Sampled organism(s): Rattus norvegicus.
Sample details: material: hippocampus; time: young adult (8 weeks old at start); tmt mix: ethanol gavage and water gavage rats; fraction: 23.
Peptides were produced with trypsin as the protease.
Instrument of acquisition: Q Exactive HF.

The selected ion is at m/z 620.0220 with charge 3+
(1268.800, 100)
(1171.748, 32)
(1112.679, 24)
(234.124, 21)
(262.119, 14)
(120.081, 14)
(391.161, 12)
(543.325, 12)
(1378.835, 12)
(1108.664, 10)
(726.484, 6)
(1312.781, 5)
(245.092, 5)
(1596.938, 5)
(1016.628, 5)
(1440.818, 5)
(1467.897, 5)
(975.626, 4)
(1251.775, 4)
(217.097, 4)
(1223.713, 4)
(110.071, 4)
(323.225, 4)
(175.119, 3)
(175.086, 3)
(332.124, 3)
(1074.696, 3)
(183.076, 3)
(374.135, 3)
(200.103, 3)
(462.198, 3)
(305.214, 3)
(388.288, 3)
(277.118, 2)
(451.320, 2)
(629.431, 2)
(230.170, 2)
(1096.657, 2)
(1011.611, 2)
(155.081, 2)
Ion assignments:
175.119 y_1
543.325 y_5
975.626 y_6
1074.696 y_7
1171.748 y_8
1268.800 y_9
1467.897 y_11
1596.938 y_12
262.119 b_2
391.161 b_3
462.198 b_4
1251.775 y_9-NH3
245.092 b_2-NH3
374.135 b_3-NH3
234.124 a_2
155.081 internal-PG
200.103 internal-AQ
277.118 internal-FE
629.431 internal-PVK(+304.21)
726.484 internal-PPVK(+304.21)
120.081 immonium F
305.214 intact tag
Best hit: NFEAQPPVK(+304.21)PGLTR
Certainty: confident
Elemental formula: C78[13C]7H137N21[15N]2O23
Calculated mass: 1857.0433 Da
Matched intensity: 73%
Bonds covered: 9 of 13
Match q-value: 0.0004
Measured neutral mass: 1857.044 Da